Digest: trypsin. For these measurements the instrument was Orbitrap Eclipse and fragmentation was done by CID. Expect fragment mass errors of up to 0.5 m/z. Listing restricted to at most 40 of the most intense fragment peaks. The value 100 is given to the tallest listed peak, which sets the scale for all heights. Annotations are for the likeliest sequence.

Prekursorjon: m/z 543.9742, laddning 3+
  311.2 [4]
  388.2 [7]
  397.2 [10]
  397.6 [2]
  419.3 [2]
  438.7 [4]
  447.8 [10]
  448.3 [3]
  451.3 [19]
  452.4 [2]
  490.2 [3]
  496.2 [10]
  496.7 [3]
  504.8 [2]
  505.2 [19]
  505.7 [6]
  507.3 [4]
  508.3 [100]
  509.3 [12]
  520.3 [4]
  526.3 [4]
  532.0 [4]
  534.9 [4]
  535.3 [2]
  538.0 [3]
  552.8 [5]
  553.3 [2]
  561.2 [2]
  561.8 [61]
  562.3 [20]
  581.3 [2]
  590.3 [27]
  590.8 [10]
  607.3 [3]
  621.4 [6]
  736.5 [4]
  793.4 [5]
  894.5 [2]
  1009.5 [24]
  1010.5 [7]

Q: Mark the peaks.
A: b5-H2O++ = 388.2 | b5++ = 397.2 | y5++ = 419.3 | b6-H2O++ = 438.7 | b6++ = 447.8 | y1+ = 451.3 | y1+ 13C = 452.4 | b7-H2O++ = 496.2 | b7++ = 505.2 | y2+ = 508.3 | y2+ 13C = 509.3 | b3+ = 520.3 | b8-H2O++ = 552.8 | b8++ = 561.8 | b9-H2O++ = 581.3 | b9++ = 590.3 | b4+ = 607.3 | y3+ = 621.4 | y4+ = 736.5 | b5+ = 793.4 | b6+ = 894.5 | b7+ = 1009.5 | b7+ 13C = 1010.5

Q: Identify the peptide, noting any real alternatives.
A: [TMTpro]-SGASWTDIGK[TMTpro]
Chance of being right: 0.99